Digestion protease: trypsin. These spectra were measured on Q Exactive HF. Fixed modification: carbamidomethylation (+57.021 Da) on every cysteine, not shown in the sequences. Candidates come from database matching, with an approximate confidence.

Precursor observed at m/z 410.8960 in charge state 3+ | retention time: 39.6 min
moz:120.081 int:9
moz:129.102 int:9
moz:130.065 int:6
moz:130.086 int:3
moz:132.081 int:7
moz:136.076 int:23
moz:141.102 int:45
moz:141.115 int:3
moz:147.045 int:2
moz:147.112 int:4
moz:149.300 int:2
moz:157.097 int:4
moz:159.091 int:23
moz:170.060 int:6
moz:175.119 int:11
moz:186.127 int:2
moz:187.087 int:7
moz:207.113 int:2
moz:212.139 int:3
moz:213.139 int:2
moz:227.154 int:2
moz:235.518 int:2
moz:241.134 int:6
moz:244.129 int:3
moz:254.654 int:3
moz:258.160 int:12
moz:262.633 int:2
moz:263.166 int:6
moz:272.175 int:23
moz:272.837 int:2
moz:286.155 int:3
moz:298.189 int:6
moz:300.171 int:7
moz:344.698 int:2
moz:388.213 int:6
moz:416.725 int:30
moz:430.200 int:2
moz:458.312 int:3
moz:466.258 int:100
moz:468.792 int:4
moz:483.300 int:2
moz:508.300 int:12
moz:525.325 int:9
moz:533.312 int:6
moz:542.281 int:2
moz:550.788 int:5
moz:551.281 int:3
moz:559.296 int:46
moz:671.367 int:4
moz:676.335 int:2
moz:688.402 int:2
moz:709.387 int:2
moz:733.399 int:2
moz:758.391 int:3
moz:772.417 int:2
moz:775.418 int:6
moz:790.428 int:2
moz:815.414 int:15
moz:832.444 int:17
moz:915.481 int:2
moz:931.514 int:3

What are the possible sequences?
IWVGSYPRPR
Reliability: very strong

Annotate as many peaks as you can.
- 129.102: int VG-CO
- 136.076: immonium Y
- 157.097: int VG
- 159.091: immonium W
- 175.119: y1
- 244.129: int VGS
- 254.654: y4-NH3++
- 258.160: int WV-CO
- 263.166: y4++
- 272.175: y2
- 286.155: int WV
- 300.171: b2
- 344.698: y5++
- 388.213: y6++
- 416.725: y7++
- 466.258: y8++
- 508.300: y4-NH3
- 525.325: y4
- 550.788: y9-NH3++
- 559.296: y9++
- 671.367: y5-NH3
- 758.391: y6-NH3
- 775.418: y6
- 815.414: y7-NH3
- 832.444: y7
- 931.514: y8

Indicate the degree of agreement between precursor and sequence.
By calculation the m/z is 410.8963, which means an error of -0.6 ppm.

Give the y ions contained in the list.
y1, y2, y4, y5, y6, y7, y8 and y9.

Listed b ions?
b2.